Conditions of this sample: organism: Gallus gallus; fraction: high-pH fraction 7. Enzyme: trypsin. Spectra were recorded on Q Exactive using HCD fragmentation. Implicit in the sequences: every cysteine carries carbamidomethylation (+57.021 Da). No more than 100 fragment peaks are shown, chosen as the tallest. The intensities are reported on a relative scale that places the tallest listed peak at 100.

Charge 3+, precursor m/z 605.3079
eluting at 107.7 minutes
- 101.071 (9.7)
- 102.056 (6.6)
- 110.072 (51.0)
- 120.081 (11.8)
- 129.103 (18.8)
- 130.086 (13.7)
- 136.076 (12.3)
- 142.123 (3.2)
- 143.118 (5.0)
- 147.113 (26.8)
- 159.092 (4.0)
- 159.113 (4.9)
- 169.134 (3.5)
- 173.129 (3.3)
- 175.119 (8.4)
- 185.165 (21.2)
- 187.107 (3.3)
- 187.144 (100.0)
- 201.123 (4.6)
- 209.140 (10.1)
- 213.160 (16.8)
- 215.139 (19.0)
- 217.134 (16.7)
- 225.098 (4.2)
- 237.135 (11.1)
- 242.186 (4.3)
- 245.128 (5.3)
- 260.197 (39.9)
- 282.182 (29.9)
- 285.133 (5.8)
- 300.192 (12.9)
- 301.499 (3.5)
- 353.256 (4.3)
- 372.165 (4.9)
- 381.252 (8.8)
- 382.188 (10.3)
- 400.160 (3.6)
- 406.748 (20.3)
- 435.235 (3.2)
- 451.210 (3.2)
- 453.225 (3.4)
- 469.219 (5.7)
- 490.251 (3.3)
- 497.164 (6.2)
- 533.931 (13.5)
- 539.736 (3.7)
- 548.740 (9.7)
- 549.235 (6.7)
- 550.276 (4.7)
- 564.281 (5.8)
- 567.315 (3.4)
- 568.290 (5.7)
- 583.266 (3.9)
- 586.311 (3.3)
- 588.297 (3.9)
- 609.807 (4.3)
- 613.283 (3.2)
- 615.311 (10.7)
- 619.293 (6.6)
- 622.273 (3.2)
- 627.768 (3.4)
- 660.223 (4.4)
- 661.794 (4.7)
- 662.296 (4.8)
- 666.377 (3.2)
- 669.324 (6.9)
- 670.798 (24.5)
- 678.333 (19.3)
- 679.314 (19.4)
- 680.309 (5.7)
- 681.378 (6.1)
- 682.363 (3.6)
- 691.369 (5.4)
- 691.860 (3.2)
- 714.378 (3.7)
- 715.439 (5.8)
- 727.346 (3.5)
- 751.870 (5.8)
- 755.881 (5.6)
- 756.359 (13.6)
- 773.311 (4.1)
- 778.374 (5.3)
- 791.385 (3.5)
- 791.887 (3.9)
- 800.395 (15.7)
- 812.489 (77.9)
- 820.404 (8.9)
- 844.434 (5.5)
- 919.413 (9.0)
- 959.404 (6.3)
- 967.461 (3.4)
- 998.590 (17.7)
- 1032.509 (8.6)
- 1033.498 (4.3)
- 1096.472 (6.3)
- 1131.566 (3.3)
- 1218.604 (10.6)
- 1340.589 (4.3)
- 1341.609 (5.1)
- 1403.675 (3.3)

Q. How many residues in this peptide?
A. Peptide length = 15 residues.

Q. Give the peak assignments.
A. 147.113 -> y1; 260.197 -> y2; 490.251 -> y4; 619.293 -> y5; 756.359 -> y6; 919.413 -> y7; 1032.509 -> y8; 1131.566 -> y9; 1218.604 -> y10; 609.807 -> y10^2+; 678.333 -> y11^2+; 751.870 -> y12^2+; 800.395 -> y13^2+; 533.931 -> y13^3+; 215.139 -> b2; 129.103 -> y1-H2O; 130.086 -> y1-NH3; 242.186 -> y2-H2O; 451.210 -> y7-H2O^2+; 669.324 -> y11-H2O^2+; 791.385 -> y13-H2O^2+; 791.887 -> y13-NH3^2+; 187.144 -> a2; 282.182 -> int(SVI-H2O); 300.192 -> int(SVI); 372.165 -> int(FHS); 382.188 -> int(PFH); 469.219 -> int(PFHS); 497.164 -> int(HEDD); 568.290 -> int(PFHSV); 102.056 -> imm. E; 110.072 -> imm. H; 120.081 -> imm. F; 136.076 -> imm. Y

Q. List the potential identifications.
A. TLPFHSVIYHEDDIK [0.99]